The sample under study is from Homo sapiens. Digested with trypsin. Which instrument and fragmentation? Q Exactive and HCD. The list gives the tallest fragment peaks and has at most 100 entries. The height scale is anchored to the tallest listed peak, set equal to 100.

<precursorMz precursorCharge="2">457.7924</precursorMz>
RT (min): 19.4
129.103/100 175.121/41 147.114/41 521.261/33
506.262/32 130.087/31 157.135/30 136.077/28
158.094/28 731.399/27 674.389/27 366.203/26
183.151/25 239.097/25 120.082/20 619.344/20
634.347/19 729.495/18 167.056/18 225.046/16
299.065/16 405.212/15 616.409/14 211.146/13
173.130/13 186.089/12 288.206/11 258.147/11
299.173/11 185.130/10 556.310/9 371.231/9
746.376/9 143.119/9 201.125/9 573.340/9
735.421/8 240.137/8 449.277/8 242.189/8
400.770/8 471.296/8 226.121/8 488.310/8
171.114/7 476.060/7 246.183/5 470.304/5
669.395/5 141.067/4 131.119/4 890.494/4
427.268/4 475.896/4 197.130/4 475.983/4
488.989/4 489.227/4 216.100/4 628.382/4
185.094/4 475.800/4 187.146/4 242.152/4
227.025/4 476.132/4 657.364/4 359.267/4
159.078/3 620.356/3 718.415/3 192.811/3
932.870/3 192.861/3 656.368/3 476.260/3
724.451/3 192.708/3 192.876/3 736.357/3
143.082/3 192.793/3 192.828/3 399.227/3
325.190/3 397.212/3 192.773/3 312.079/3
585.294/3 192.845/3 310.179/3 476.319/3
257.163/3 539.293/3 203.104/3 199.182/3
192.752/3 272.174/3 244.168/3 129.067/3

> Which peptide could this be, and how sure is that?
NALKEIVK - 0.99

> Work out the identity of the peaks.
y1-H2O 129.103, y1-NH3 130.087, y1 147.114, a2 158.094, b2 186.089, y2 246.183, b3 299.173, y3 359.267, y7++ 400.770, b4 427.268, precursor-NH3++ 449.277, y4-H2O 470.304, y4 488.310, b5-NH3 539.293, b5 556.310, y5 616.409, b6 669.395, y6 729.495